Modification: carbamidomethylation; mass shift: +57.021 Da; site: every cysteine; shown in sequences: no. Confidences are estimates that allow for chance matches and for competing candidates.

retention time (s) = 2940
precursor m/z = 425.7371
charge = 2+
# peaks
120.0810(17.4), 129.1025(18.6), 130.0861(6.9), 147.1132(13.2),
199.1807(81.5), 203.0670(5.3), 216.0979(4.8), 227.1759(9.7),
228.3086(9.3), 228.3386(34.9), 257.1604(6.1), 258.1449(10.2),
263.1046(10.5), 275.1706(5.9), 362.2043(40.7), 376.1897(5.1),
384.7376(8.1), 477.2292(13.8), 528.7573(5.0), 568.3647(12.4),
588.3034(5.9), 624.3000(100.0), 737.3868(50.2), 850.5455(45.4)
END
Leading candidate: ILFDSQK
Match probability: 99%
Calculated mass: 849.4596 Da
Mass error: +0.0 ppm
Share of listed intensity explained: 77%
Source protein: SmpA / OmlA family (NCTC10529_00407, A0AAX2J251)
Measured neutral mass: 849.460 Da
Order not fixed by the main ion series: none
Explained peaks: 120.0810 -> immonium F, 129.1025 -> y1-H2O, 130.0861 -> y1-NH3, 147.1132 -> y1, 199.1807 -> a2, 203.0670 -> internal-DS, 216.0979 -> internal-SQ, 227.1759 -> b2, 257.1604 -> y2-H2O, 258.1449 -> y2-NH3, 263.1046 -> internal-FD, 275.1706 -> y2, 362.2043 -> y3, 376.1897 -> internal-LFD, 477.2292 -> y4, 624.3000 -> y5, 737.3868 -> y6

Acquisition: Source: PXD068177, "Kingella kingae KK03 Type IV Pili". The sample under study is from Kingella kingae PYKK081. Conditions of this sample: strain: KK03; genotype: wild type; material: purified type IV pili; medium: chocolate agar. For digestion, trypsin was used. Instrument used: Orbitrap Exploris 480.